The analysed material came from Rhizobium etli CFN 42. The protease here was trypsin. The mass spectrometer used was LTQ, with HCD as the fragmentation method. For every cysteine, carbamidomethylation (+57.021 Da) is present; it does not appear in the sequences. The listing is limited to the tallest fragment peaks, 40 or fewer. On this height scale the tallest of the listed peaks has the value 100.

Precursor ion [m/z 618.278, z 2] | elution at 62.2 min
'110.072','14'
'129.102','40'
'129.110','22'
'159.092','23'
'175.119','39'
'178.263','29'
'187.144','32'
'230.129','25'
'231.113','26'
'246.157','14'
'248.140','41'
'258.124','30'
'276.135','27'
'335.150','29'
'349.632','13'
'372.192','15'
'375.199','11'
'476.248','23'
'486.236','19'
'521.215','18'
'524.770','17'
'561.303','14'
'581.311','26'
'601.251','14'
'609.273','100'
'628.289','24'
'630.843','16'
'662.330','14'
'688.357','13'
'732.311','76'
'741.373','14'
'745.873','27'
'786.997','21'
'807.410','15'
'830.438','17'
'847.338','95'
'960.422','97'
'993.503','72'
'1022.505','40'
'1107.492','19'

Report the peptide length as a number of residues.
Residue count: 10.

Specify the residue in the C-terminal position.
R, that is, arginine.

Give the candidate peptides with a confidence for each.
#1 QFIDNPGECR, 0.99

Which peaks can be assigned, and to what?
y1	175.119
a2	248.140
b2-H2O	258.124
b2	276.135
y2	335.150
b3-NH3	372.192
b4-H2O	486.236
y4	521.215
parent-H2O 2+	609.273
y6	732.311
y7	847.338
y8	960.422
y9	1107.492

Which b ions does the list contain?
b2.